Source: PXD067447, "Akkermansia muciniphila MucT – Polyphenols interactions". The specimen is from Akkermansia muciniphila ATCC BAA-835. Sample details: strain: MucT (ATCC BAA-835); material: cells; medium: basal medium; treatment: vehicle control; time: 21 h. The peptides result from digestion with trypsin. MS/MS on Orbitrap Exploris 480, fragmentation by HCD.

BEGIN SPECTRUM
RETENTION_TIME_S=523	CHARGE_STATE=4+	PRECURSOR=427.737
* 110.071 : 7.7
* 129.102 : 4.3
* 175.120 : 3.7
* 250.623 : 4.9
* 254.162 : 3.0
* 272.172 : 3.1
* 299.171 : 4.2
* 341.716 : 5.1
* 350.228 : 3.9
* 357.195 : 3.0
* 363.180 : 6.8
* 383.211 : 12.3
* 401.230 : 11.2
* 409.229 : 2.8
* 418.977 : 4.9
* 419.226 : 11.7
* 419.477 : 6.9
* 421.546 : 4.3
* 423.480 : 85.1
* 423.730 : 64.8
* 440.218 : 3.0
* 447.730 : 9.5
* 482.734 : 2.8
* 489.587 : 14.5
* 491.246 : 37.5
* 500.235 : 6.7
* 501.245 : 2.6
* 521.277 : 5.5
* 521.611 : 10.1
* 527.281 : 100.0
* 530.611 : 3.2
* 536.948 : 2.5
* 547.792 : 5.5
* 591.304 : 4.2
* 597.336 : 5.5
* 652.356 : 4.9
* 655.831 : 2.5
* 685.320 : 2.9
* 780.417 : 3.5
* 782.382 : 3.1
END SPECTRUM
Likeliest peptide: KIRESLSEAERHPR
Match confidence: 0.99
Modifications: none; Chemical formula: C71H122N26O23; Share of listed intensity explained: 76%; Bonds covered: 11 of 13; From protein: Uncharacterized protein (Amuc_1426, B2UKX5); Position in protein: 105-118; Taxon: Akkermansia muciniphila; Residues whose order the peaks leave open: A9-R11
Identified fragments: 110.071 is imm. H, 175.120 is y1, 272.172 is y2, 299.171 is b5-NH3^2, 383.211 is y6^2, 409.229 is y3, 423.480 is precursor-NH3^4, 423.730 is precursor-NH3^4 isotope, 447.730 is y7^2, 482.734 is y8-NH3^2, 489.587 is y12^3, 491.246 is y8^2, 527.281 is y13^3, 547.792 is y9^2, 591.304 is y10^2, 597.336 is b5-NH3, 655.831 is y11^2
Probable second peptide in the scan: RPFPPGQHGMR (3+), giving 254.162 is b2, 363.180 is y3, 401.230 is b3, 652.356 is b6, 685.320 is y6, 780.417 is b7